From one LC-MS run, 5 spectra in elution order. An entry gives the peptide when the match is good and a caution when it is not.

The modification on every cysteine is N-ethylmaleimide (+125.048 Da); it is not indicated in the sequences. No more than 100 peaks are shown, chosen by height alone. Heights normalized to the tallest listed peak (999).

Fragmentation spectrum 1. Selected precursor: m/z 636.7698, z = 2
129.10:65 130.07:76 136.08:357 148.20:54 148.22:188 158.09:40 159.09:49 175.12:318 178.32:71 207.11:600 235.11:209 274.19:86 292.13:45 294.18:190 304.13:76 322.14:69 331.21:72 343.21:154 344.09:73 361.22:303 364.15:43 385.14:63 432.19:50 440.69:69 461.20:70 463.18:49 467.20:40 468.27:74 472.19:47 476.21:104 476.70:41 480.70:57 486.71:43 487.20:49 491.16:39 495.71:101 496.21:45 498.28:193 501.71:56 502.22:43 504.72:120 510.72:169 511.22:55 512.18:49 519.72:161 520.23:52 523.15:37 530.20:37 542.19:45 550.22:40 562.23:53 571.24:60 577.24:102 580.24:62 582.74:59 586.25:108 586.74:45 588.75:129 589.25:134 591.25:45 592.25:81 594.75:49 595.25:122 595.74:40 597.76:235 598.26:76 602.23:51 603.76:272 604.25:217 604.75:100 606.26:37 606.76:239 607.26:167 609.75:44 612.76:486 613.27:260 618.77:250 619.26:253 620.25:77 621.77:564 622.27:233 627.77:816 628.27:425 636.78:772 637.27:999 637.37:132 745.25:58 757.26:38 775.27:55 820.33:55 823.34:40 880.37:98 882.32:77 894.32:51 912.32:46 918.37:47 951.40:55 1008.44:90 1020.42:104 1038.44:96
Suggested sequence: AYSAGWDHSVR + an aluminium ion in place of three protons (+23.958 Da) (site open) (very likely)
Neutral mass: 1271.525 Da
What each peak is:
p-H2O++ 627.77
a2 207.11
p-H2O++ 13C 628.27
imm Y 136.08
y1 175.12
y3 361.22
y5-H2O 619.26
b2 235.11
y4 498.28
y9-H2O++ 510.72
y9++ 519.72
y3-H2O 343.21
y9-H2O 1020.42
y8++ 476.21
y7 880.37
y9 1038.44
y2 274.19
y10-H2O++ 592.25
y5-NH3 620.25
b3-H2O 304.13
b3 322.14
y7++ 440.69
b7 775.27
y8 951.40
y9-H2O++ 13C 511.22
y9++ 13C 520.23
b8-H2O 894.32
b5-H2O 432.19
imm W 159.09
b8 912.32
y8++ 13C 476.70
y6 823.34
y8-H2O++ 467.20
y1-NH3 158.09
b7-H2O 757.26

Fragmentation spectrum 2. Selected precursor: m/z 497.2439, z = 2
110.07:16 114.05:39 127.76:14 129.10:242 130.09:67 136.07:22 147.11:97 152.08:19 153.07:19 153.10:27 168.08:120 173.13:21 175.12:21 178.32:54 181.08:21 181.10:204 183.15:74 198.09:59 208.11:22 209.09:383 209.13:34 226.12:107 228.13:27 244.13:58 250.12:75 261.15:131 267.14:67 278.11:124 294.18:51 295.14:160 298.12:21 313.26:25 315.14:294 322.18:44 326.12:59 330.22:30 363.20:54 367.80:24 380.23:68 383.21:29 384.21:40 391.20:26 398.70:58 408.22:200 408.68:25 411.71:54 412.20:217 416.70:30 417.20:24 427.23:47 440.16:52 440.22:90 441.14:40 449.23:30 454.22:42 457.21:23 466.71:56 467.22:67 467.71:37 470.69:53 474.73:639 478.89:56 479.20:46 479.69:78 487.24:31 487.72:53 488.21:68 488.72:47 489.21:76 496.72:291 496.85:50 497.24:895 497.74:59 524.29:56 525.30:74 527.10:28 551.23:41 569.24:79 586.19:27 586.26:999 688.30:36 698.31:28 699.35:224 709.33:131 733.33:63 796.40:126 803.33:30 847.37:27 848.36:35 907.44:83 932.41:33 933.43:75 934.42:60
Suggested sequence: NT(-h2o)PIPCNK (very likely)
Chemical formula: C43H68N12O13S | Explained intensity: 46% | Neutral mass: 992.473 Da
What each peak is:
y4 586.26
p++ 497.24
y1-H2O 129.10
y5 699.35
b4 408.22
b3 295.14
y2 261.15
y6 796.40
b3-NH3 278.11
y1 147.11
y7++ 440.22
y4-NH3 569.24
y3 489.21
a4 380.23
a3 267.14
y1-NH3 130.09
b6 733.33
b2 198.09
p++ 13C 497.74
y6++ 398.70
y2-NH3 244.13
PCN internal 440.16
T(-h2o)PI internal 294.18
b7 847.37
b4-NH3 391.20

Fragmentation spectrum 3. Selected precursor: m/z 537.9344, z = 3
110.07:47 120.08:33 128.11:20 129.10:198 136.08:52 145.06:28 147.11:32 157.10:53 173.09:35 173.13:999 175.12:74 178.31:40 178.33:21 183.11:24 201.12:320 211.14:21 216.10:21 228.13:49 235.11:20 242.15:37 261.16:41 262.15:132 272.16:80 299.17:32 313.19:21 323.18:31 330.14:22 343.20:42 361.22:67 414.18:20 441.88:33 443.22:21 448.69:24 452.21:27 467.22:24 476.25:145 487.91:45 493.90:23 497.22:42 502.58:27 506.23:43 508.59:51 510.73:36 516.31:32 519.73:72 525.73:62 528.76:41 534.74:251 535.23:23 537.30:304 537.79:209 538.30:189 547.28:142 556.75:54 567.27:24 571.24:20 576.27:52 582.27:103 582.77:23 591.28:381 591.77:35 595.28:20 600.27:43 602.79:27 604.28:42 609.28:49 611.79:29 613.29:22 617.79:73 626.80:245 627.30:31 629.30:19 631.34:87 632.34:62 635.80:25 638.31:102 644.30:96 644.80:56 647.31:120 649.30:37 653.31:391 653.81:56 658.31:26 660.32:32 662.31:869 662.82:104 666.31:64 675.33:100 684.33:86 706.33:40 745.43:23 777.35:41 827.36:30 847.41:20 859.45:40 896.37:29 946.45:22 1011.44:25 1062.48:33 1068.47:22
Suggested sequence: unassigned
Neutral mass: 1610.781 Da

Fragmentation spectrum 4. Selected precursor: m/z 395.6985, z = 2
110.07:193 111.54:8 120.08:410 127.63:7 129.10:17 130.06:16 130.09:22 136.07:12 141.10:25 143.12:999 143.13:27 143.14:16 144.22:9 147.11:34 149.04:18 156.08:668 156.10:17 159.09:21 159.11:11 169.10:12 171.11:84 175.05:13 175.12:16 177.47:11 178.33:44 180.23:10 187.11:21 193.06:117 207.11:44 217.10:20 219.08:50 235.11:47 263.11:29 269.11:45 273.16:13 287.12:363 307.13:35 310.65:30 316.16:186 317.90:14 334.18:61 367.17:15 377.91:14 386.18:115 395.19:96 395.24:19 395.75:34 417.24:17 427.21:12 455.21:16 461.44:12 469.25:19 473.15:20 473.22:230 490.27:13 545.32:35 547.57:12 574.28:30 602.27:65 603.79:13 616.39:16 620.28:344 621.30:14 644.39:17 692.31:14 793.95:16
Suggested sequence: GIFSVMH (near certain)
Chemical formula: C36H55N9O9S | Explained intensity: 79% | Neutral mass: 789.382 Da | Termini: one end was not made by the enzyme
What each peak is:
a2 143.12
y1 156.08
imm F 120.08
y2 287.12
y5 620.28
y4 473.22
imm H 110.07
FSV-H2O internal 316.16
y3 386.18
b2 171.11
y5-H2O 602.27
FSV internal 334.18
FS internal 235.11
y2-H2O 269.11
FS-CO internal 207.11
y5++ 310.65
SV internal 187.11
FS-H2O internal 217.10
y4-H2O 455.21
SV-H2O internal 169.10
SV-CO internal 159.11

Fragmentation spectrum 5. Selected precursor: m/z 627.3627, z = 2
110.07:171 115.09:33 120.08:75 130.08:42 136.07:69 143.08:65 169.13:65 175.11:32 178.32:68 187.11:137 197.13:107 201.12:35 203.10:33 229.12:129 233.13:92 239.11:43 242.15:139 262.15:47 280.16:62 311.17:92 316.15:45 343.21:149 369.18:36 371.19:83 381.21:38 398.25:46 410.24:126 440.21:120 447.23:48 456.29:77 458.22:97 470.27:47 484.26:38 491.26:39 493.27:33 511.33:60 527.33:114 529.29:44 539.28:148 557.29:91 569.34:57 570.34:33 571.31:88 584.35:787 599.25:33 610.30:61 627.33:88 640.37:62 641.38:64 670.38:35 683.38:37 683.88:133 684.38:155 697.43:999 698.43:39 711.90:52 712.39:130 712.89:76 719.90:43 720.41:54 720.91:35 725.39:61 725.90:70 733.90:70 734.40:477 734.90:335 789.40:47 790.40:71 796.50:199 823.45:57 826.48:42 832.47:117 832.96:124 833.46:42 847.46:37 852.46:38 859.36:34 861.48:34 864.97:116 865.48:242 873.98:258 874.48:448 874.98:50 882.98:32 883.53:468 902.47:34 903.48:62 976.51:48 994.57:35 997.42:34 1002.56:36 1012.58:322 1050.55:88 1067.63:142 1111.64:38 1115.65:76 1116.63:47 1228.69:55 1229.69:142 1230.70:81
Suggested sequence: AAVESVIGAIRPA (near certain)
Chemical formula: C55H96N16O17 | Explained intensity: 42% | Neutral mass: 1252.711 Da | Termini: one end was not made by the enzyme
What each peak is:
y7 697.43
y6 584.35
y9 883.53
y10 1012.58
y8 796.50
y3 343.21
b6-H2O 539.28
b11 1067.63
b3 242.15
y2 187.11
VE internal 229.12
b5-H2O 440.21
y5 527.33
b5 458.22
b6 557.29
b4 371.19
y4 456.29
b2 143.08
GAIR internal 398.25
VES internal 316.15
y7 13C 698.43
y11 1111.64
y10-H2O 994.57
VE-CO internal 201.12
b7 670.38
a2 115.09

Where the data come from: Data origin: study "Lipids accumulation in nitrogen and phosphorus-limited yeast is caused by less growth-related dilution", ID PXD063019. The study's record names Yarrowia lipolytica and Rhodotorula toruloides. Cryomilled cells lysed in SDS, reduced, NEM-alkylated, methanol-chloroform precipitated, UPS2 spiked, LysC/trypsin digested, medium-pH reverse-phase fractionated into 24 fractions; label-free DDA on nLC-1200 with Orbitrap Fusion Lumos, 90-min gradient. Conditions of this sample: strain: IFO0880; material: cells; method: label-free data-dependent acquisition, Orbitrap Fusion Lumos. Digestion of the proteins employed trypsin. Ions fragmented via HCD.